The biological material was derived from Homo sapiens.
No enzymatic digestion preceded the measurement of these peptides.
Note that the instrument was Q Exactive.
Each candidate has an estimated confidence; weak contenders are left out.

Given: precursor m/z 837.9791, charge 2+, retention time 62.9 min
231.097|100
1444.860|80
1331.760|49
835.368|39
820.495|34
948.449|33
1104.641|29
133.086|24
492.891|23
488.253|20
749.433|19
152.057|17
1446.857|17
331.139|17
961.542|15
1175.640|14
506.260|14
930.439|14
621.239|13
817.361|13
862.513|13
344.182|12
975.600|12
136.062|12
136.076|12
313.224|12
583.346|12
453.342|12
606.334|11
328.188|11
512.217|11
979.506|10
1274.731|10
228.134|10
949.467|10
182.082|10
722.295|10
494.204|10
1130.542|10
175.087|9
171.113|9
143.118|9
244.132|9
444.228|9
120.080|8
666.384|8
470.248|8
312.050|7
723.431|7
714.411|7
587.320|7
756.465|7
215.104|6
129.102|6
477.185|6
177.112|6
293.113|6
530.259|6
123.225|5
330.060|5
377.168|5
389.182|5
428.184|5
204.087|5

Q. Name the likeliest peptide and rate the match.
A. VAGIELLHQKLELPD
How sure: confident, 99%
Not ruled out: nothing close

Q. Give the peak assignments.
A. y2 at 231.097; y3 at 344.182; y6 at 714.411; y8 at 979.506; b2 at 171.113; b3 at 228.134; b6 at 583.346; b9 at 961.542; b12 at 1331.760; b12 2+ at 666.384; b13 at 1444.860; a2 at 143.118

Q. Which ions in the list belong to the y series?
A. y2, y3, y6 and y8.

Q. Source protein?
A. Claudin domain-containing protein 1 (CLDND1, Q9NY35), residues 192 to 206.